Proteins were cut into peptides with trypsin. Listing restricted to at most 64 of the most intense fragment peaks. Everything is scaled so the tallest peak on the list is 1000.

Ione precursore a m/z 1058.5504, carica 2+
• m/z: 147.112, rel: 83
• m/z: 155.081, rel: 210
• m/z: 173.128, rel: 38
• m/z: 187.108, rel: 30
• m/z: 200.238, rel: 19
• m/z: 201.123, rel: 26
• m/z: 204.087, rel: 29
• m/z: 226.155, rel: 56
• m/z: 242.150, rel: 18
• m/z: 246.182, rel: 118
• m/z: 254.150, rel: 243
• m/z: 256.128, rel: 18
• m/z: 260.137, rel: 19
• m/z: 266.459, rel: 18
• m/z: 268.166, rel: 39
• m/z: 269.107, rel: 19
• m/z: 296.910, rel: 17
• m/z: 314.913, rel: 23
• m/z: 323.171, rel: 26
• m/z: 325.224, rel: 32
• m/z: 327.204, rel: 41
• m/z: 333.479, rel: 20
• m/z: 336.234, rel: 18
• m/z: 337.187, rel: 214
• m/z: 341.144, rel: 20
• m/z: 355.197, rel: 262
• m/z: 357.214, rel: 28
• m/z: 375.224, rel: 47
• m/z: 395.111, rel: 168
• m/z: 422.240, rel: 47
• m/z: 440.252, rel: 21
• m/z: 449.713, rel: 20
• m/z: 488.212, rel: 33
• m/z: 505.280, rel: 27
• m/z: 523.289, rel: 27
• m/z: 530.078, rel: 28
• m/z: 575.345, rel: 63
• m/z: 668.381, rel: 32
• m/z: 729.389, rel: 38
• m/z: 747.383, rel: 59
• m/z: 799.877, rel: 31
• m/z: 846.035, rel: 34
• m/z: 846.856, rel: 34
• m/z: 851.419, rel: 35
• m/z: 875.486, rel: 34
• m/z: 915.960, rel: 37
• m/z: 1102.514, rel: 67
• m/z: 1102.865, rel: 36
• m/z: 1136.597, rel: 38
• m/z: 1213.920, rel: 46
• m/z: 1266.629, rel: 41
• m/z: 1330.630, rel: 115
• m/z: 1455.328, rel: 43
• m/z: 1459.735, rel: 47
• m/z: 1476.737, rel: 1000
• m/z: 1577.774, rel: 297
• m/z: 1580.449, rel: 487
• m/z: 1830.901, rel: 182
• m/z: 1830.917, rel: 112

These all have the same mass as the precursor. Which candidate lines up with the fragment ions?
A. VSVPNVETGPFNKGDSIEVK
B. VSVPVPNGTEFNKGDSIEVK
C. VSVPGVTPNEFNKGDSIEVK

C fits best. Match counts for b and y ions: 10 for A, 10 for B and 13 for C.

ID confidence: 0.99
Explained peaks:
- y1, 147.112
- internal-PG, 155.081
- internal-VT-CO, 173.128
- b2, 187.108
- internal-VT, 201.123
- y2, 246.182
- internal-VPG, 254.150
- b3-H2O, 268.166
- internal-PNE, 341.144
- internal-PGVT, 355.197
- y3-H2O, 357.214
- y3, 375.224
- b5-H2O, 422.240
- b5, 440.252
- internal-PNEF, 488.212
- y5, 575.345
- y7-H2O, 729.389
- y7, 747.383
- y8, 875.486
- y17++, 915.960
- y10, 1136.597
- y13, 1476.737
- y14, 1577.774
- y17, 1830.917